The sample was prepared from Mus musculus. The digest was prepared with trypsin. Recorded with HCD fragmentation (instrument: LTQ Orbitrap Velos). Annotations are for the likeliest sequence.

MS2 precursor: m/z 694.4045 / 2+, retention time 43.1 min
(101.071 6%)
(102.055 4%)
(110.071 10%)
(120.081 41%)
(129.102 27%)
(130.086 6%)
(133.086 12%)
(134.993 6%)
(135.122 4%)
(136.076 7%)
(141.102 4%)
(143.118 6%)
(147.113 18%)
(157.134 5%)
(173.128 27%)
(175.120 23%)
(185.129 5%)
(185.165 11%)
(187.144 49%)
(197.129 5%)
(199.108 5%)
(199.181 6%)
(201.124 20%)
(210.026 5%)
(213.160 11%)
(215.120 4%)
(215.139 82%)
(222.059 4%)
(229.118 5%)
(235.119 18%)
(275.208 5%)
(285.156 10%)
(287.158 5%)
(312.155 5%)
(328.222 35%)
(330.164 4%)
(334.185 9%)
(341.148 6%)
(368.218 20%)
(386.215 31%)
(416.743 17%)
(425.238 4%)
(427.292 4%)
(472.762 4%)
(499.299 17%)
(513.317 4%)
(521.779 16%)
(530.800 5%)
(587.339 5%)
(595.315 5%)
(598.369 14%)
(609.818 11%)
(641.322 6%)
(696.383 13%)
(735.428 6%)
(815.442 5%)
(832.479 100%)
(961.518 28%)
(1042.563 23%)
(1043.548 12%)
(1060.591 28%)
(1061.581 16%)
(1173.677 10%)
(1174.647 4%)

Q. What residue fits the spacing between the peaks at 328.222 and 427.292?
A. The step is 99.070; valine (V) has residue mass 99.068 and matches it.

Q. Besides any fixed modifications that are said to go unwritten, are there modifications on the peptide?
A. No reportable modification.

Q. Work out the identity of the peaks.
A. 175.120 y1 +R | 386.215 y3 +PN | 499.299 y4 +I | 598.369 y5 +V | 735.428 y6 +H | 368.218 y6 2+ | 832.479 y7 +P | 416.743 y7 2+ | 961.518 y8 +E | 1060.591 y9 +V | 530.800 y9 2+ | 1173.677 y10 +I | 587.339 y10 2+ | 215.139 b2 +TL | 328.222 b3 +I | 427.292 b4 +V | 197.129 b2-H2O | 187.144 a2 | 185.165 int IV-CO | 201.124 int VE-CO | 213.160 int IV | 229.118 int VE | 235.119 int PH | 334.185 int PHV | 102.055 Imm-E | 110.071 Imm-H

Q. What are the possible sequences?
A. {"TLIVEPHVIPNR": "99%"}

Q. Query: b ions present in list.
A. b2, b3 and b4.

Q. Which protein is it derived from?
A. RNA helicase aquarius (Aqr, Q8CFQ3), residues 776 to 787.

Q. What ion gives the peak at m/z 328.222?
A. The peak at m/z 328.222 comes from b3, that is, the first 3 residues (TLI), charge 1+.

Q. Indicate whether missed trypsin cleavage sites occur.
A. Missed sites: 0.